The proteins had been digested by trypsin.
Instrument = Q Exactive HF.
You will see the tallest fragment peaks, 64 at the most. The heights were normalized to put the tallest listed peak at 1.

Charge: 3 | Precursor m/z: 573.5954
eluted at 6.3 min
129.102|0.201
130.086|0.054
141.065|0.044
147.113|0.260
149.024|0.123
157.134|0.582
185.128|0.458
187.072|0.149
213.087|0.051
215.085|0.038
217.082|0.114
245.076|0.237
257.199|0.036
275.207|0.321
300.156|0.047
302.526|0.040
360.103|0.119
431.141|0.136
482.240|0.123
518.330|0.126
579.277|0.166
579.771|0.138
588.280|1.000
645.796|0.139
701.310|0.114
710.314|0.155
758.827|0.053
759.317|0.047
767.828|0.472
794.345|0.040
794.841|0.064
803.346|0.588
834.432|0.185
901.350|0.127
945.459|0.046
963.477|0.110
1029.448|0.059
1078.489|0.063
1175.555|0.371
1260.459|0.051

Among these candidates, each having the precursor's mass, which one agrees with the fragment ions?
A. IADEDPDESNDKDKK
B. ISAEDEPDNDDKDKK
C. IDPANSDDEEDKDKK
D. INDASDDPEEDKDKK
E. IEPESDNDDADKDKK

A, sequence IADEDPDESNDKDKK.

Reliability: 0.99
Peaks accounted for:
y1-H2O	129.102
y1-NH3	130.086
y1	147.113
a2	157.134
b2	185.128
AD internal	187.072
DP internal	213.087
ES internal	217.082
DE internal	245.076
y2-H2O	257.199
y2	275.207
b3	300.156
DED internal	360.103
ADED internal	431.141
y8++	482.240
y4	518.330
y10-H2O++	579.277
y10-NH3++	579.771
y10++	588.280
y11++	645.796
y12-H2O++	701.310
y12++	710.314
y13-H2O++	758.827
y13-NH3++	759.317
y13++	767.828
y14-H2O++	794.345
y14-NH3++	794.841
y14++	803.346
y7	834.432
y8-H2O	945.459
y8	963.477
y10	1175.555